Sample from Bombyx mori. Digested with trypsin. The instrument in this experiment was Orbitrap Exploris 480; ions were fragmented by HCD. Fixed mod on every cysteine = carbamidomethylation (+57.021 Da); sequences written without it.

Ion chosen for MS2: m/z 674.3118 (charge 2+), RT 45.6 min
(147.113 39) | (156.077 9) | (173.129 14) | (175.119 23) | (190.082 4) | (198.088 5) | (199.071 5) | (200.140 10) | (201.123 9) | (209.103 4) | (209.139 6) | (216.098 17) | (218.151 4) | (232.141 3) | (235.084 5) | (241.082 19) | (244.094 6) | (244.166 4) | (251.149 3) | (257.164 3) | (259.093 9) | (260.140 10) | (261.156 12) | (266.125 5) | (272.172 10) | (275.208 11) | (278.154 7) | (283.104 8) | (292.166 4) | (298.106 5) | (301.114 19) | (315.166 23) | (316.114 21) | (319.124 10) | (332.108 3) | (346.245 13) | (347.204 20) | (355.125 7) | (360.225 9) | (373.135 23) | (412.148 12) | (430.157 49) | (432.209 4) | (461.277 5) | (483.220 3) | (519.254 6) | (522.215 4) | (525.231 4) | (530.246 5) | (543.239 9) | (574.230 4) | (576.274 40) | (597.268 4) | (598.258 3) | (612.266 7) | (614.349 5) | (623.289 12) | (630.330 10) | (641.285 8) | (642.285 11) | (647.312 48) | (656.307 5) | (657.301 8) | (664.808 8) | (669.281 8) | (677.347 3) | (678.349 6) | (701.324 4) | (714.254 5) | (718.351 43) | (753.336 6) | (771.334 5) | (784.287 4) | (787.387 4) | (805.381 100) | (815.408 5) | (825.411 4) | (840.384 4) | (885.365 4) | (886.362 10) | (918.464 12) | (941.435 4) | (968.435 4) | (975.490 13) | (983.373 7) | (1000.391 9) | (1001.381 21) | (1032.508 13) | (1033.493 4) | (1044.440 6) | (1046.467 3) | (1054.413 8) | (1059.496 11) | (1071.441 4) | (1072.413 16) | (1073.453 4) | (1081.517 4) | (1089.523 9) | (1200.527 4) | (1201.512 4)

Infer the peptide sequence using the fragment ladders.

The precursor is at m/z 674.3118, its charge is 2+, and its neutral mass is 1346.609 Da.

y series | from C-terminus | start H2O + H+ (19.018):
y1 175.119: +156.101 = R
y3 347.204: +172.085 = a gap (could be A + T, in either order)
y5 519.254: +172.050 = a gap (could be D + G, in either order)
y6 576.274: +57.020 = G
y7 647.312: +71.038 = A
y8 718.351: +71.039 = A
y9 805.381: +87.030 = S
y10 918.464: +113.083 = L/I
y11 975.490: +57.026 = G
y12 1032.508: +57.018 = G
y13 1089.523: +57.015 = G
End of the y ladder to MH+: 258.09 = a gap consistent with E + E

b ions: N-terminus first, starting mass one proton (1.007):
b2 259.093: +258.086 = a gap consistent with E + E
b3 316.114: +57.021 = G
b4 373.135: +57.021 = G
b5 430.157: +57.022 = G
b6 543.239: +113.082 = L/I

The steps fix {258.086}GGGLSAAG{172.050}{172.085}R, where a mass stands for residues that they leave open. L stands for leucine or isoleucine, which have the same mass.

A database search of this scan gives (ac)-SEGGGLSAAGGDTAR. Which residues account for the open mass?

Gap 258.086 -> (ac)-SE (258.085)
Gap 172.050 -> GD (172.048)
Gap 172.085 -> TA (172.085)
The peptide's calculated mass is 1346.606 Da.

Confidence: 99%
Peak annotations: internal-LS-CO at 173.129, y1 at 175.119, internal-LS at 201.123, b2-H2O at 241.082, internal-EGG at 244.094, b2 at 259.093, b3-H2O at 298.106, internal-EGGG at 301.114, internal-GGLS at 315.166, b3 at 316.114, y3 at 347.204, b4-H2O at 355.125, b4 at 373.135, b5-H2O at 412.148, b5 at 430.157, y5 at 519.254, b6-H2O at 525.231, b6 at 543.239, y6 at 576.274, b7-H2O at 612.266, y7 at 647.312, y8-NH3 at 701.324, y8 at 718.351, y9 at 805.381, y10 at 918.464, y11 at 975.490, y12 at 1032.508, y13 at 1089.523